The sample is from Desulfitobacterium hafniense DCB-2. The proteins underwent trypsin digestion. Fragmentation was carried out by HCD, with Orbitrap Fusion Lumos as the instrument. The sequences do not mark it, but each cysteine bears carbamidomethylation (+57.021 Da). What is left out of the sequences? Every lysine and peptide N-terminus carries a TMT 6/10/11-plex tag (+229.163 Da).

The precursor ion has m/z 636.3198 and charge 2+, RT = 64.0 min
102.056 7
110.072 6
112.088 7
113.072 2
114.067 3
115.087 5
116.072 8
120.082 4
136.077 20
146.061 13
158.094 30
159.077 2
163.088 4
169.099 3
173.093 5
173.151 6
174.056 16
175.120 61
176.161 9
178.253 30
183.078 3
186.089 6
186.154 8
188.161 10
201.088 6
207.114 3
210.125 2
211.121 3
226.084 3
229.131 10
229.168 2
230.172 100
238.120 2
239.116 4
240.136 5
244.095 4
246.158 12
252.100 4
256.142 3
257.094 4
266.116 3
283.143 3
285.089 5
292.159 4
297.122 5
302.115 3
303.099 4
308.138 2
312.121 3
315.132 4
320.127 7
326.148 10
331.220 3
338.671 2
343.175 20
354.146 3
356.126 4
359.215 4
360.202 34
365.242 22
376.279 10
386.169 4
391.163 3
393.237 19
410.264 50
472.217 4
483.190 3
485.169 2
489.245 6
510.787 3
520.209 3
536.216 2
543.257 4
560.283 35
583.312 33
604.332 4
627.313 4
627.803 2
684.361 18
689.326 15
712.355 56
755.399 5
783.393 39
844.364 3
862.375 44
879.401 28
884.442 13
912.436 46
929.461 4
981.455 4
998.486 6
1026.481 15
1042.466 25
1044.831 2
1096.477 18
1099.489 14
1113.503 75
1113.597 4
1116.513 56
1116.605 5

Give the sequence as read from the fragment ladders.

The 2+ precursor ion, m/z 636.3198, has neutral mass 1270.625 Da.

y series, reading in from the C-terminus, initial value water plus a proton (19.018):
y1 175.120: +156.102 = R
y2 246.158: +71.038 = A
y3 360.202: +114.044 = N
y4 489.245: +129.043 = E
y5 560.283: +71.038 = A
y6 689.326: +129.043 = E
y7 879.401: +190.075 = W(+3.99)
From the last y ion to the whole peptide (MH+): 392.23 = Y with the terminal +229.16

b series, reading in from the N-terminus, initial value a proton (1.007):
b1 393.237: +392.230 = Y with the terminal +229.16
b2 583.312: +190.075 = W(+3.99)
b3 712.355: +129.043 = E
b4 783.393: +71.038 = A
b5 912.436: +129.043 = E
b6 1026.481: +114.045 = N
From the last b ion up to MH+ less water: 227.14 = maybe A + R, or L/I + N, or Q + V; order not shown

For the matched peptide, YW[Trp->Kynurenin]EAENAR, the calculated mass is 1270.615 Da.

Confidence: fairly high
Assignments: whole tag at 230.17; y1 at 175.12; b3 at 712.36; b5 at 912.44; y7-NH3 at 862.38; b4 at 783.39; y5 at 560.28; y3 at 360.20; b2 at 583.31; y1-NH3 at 158.09; y7 at 879.40; a1 at 365.24; y3-NH3 at 343.18; immonium Y at 136.08; b1 at 393.24; a3 at 684.36; b6 at 1026.48; y6 at 689.33; a5 at 884.44; y2 at 246.16; y2-NH3 at 229.13; immonium R-NH3 at 112.09; immonium E at 102.06; internal-W[Trp->Kynurenin]E at 320.13; a6 at 998.49; internal-EA at 201.09; internal-NA at 186.09; y4 at 489.25; internal-AEN-H2O at 297.12; internal-EA-CO at 173.09; a4 at 755.40; internal-EN at 244.10; internal-AEN at 315.13; internal-AENA at 386.17; y5-NH3 at 543.26; precursor-H2O++ at 627.31; y4-NH3 at 472.22; internal-W[Trp->Kynurenin]E-H2O at 302.12; internal-W[Trp->Kynurenin]EA at 391.16; internal-EN-H2O at 226.08; internal-EA-H2O at 183.08; internal-W[Trp->Kynurenin]EAE at 520.21; precursor-NH3++ at 627.80